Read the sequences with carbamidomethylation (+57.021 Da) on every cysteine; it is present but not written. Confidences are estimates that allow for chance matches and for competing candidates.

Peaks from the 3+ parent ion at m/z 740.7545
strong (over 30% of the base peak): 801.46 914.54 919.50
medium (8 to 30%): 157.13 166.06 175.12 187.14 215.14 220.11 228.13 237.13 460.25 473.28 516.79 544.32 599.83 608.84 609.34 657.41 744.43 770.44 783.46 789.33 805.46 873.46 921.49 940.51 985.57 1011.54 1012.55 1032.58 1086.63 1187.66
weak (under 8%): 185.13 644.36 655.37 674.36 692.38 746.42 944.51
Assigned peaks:
175.12: y(1) +R
473.28: y(4) +NIA
544.32: y(5) +A
657.41: y(6) +L
744.43: y(7) +S
801.46: y(8) +G
914.54: y(9) +L
985.57: y(10) +A
1086.63: y(11) +T
1187.66: y(12) +T
237.13: b(2) +VH
692.38: b(7)
805.46: b(8) +I
919.50: b(9) +N
460.25: b(9)++
1032.58: b(10) +L
516.79: b(10)++
674.36: b(7)-H2O
608.84: b(12)-H2O++
644.36: b(13)-H2O++
157.13: internal AI-CO
185.13: internal AI
187.14: internal LT-CO
215.14: internal LT
228.13: internal IN
609.34: b(12)-H2O++ iso1
Candidates, best first:
#1 VHPAISSINLTTALGSLANIAR via the M+1 peak [0.90]
Source protein: Symplekin (SYMPK, Q92797); Order taken from the database: V1-H2, P3-S7, N19-A21

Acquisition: The sample originates from Homo sapiens. Sample conditions: strain: NB4; material: cells; medium: RPMI-1640; method: label-free nanoLC-MS/MS, Q Exactive, Top10 HCD. Precursors were fragmented using HCD.